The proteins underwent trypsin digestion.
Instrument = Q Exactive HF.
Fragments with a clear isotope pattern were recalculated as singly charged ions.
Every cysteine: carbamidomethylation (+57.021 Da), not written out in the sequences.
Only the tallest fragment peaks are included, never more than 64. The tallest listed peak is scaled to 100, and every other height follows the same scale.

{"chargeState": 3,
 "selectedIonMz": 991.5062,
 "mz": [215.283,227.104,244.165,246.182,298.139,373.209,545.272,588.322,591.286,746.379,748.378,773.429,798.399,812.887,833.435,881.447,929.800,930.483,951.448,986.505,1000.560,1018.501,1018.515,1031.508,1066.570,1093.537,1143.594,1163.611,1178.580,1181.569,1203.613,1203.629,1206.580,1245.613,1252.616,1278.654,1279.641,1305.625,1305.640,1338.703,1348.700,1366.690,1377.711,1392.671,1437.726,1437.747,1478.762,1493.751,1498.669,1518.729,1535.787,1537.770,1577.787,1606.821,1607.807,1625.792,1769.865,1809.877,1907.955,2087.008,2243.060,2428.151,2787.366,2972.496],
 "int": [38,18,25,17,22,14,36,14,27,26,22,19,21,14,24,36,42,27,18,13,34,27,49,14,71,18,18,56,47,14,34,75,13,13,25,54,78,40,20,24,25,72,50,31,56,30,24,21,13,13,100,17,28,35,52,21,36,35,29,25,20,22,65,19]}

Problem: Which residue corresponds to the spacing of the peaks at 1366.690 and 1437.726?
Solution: The spacing of 71.036 matches alanine (A), whose residue mass is 71.037.

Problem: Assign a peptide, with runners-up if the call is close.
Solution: GKPEAHFSLVHYAGTVDYNINNWLVK
Confidence in the match: 99%

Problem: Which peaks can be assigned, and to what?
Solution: y13 at 1535.79, b11 at 1203.63, b12 at 1366.69, b10 at 1066.57, y24 at 2787.37, b13 at 1437.73, y9 at 1163.61, y10 at 1278.65, y11 at 1377.71, y24+++ at 929.80, y15 at 1769.87, y14 at 1606.82, b17 at 1809.88, y8 at 1000.56, b15-H2O at 1577.79, b19 at 2087.01, b12-H2O at 1348.70, y12 at 1478.76, int. PEA at 298.14, b22 at 2428.15, b15++ at 798.40, parent at 2972.50, y6 at 773.43, int. PE at 227.10, y2 at 246.18, y13-NH3 at 1518.73, y21++ at 1245.61